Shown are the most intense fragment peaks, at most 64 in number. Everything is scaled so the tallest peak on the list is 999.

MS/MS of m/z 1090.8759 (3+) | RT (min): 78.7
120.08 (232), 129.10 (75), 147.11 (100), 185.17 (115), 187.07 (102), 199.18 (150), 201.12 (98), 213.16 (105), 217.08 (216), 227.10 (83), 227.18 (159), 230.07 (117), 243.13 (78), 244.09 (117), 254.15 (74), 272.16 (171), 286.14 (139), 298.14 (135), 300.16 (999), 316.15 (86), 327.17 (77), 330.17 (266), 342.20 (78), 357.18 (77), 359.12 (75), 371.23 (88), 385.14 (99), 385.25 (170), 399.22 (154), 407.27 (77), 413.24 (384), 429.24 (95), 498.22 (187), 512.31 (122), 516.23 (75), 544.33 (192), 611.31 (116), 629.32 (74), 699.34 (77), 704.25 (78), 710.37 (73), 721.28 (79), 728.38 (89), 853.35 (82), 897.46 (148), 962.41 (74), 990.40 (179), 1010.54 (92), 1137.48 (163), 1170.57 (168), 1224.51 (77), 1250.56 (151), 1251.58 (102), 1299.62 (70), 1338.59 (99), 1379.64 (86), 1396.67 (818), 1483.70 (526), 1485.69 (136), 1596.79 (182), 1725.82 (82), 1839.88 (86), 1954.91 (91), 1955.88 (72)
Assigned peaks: 120.08 (imm. F), 129.10 (y1-H2O), 147.11 (y1), 185.17 (IV-CO internal), 187.07 (b2), 199.18 (II-CO internal), 201.12 (LS internal), 213.16 (IV internal), 217.08 (SE internal), 227.10 (PE internal), 227.18 (II internal), 243.13 (EL internal), 244.09 (NE internal), 272.16 (a3), 298.14 (VSE-H2O internal), 300.16 (b3), 316.15 (VSE internal), 330.17 (SEL internal), 342.20 (DII internal), 357.18 (NEL internal), 359.12 (DNE internal), 371.23 (LLGS internal), 385.25 (a4), 407.27 (y3), 413.24 (b4), 429.24 (IVSE internal), 512.31 (b5), 544.33 (y4), 710.37 (b7-H2O), 728.38 (b7), 897.46 (y8), 1010.54 (y9), 1170.57 (y10), 1299.62 (y11), 1379.64 (y12-NH3), 1396.67 (y12), 1483.70 (y13), 1596.79 (y14), 1725.82 (y15), 1839.88 (y16), 1954.91 (y17)
Interpretation: ADIIVSELLGSFADNELSPEC[+57.0215]LD[-18.0106]GAQHFLK
Est. probability: 0.85
Modifications: carbamidomethylation on C21 and dehydration on D23
Molecular formula: C145H224N36O48S
Precursor error: +4.4 ppm
Share of listed intensity explained: 74%
Bonds covered: 18 of 29
Protein: Protein arginine N-methyltransferase 5 (PRMT5, O14744)
Taxon: Homo sapiens
Residues the ladder does not order: A1-D2, S6-E7, L8-A13, D23-Q26, F28-L29

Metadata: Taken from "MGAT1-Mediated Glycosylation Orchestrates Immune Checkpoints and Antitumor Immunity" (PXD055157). This one is from Homo sapiens. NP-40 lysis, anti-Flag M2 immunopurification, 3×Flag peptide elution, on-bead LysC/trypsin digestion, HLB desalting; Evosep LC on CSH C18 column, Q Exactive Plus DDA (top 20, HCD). Digest: trypsin. Fragmentation by HCD; spectra measured on Q Exactive Plus.